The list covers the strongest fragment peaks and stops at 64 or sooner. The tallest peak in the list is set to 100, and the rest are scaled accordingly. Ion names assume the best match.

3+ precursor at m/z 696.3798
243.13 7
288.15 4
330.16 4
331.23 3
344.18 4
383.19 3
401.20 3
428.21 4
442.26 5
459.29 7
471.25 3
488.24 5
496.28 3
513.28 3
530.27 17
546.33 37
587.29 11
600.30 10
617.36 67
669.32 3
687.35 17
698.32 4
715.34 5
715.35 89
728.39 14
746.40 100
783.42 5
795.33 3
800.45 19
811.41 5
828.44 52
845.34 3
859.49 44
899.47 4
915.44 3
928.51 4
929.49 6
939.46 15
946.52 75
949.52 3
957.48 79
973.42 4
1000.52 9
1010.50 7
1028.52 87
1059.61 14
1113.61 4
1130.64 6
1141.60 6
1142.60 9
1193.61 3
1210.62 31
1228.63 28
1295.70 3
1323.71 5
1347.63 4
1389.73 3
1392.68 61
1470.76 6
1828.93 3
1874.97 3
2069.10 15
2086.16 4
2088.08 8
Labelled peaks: 331.23 -> y3+ +ALK, 459.29 -> y4+ +Q, 546.33 -> y5+ +S, 617.36 -> y6+ +A, 746.40 -> y7+ +E, 859.49 -> y8+ +L, 946.52 -> y9+ +S, 1059.61 -> y10+ +L, 1130.64 -> y11+ +A, 288.15 -> b2+ +MR, 530.27 -> b4+ +LE, 587.29 -> b5+ +G, 715.35 -> b6+ +Q, 828.44 -> b7+ +L, 957.48 -> b8+ +E, 1028.52 -> b9+ +A, 1141.60 -> b10+ +L, 1228.63 -> b11+ +S, 1470.76 -> b13+ +LE, 728.39 -> y7-H2O+, 928.51 -> y9-H2O+, 929.49 -> y9-NH3+, 1113.61 -> y11-NH3+, 698.32 -> b6-NH3+, 811.41 -> b7-NH3+, 939.46 -> b8-H2O+, 1010.50 -> b9-H2O+, 1210.62 -> b11-H2O+, 1323.71 -> b12-H2O+, 800.45 -> a7+, 1000.52 -> a9+, 243.13 -> internal-LE, 330.16 -> internal-SLE, 401.20 -> internal-EALS, 428.21 -> internal-LEGQ
Plausible peptides:
1. MRLEGQLEALSLEASQALK 0.99
PTMs: none
Precursor mass error: +4.0 ppm
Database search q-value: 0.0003
Protein: Golgin subfamily A member 3 (GOLGA3, Q08378)
Position in protein: 415-433
Organism: Homo sapiens
Observed mass: 2086.118 Da
Residues the ladder does not order: M1-R2, L3-E4, A17-K19

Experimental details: The sample comes from Homo sapiens. Sample conditions: strain: Caco-2; material: cells. Protease: trypsin. Measurements were performed with Q Exactive as the instrument. Note that fragments of known charge are reported as if singly charged.